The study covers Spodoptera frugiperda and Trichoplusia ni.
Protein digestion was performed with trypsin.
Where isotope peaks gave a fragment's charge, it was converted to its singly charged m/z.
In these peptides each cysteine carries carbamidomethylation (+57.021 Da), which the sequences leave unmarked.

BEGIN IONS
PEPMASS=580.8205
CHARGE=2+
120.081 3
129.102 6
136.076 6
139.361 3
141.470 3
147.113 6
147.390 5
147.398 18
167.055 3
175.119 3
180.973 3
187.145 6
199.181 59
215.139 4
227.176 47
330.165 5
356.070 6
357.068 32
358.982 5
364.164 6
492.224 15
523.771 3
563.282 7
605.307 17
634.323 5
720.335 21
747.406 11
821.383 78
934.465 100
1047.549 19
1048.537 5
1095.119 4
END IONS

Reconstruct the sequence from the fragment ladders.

A neutral mass of 1159.626 Da follows from the precursor at m/z 580.8205 with charge 2+.

y ladder, starting at 19.018 for water plus a proton, read from the C-terminus:
y1 147.113: +128.095 = K
y3 364.164: +217.051 = possibly C(+57.02) + G (order not shown)
y ion 492.224: +128.060 = possibly Q, or A + G (order not shown)
y ion 605.307: +113.083 = L/I
y ion 720.335: +115.028 = D
y ion 821.383: +101.048 = T
y ion 934.465: +113.082 = L/I
y ion 1047.549: +113.084 = L/I
Step from the last y ion to MH+: 113.08 = L/I

What the steps support is LLLTDL<gap 128.060><gap 217.051>K; they leave the rest open. Mass does not tell L from I, so L stands for either.

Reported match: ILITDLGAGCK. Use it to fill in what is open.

- GA: calculated 128.059, observed 128.060
- GC(cam): calculated 217.052, observed 217.051
The peptide's calculated mass is 1159.627 Da.

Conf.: confident, 99%
What each peak is:
129.102,y1-H2O
147.113,y1
187.145,int IT-CO
199.181,a2
215.139,int IT
227.176,b2
330.165,int ITD
364.164,y3
492.224,y5
605.307,y6
720.335,y7
821.383,y8
934.465,y9
1047.549,y10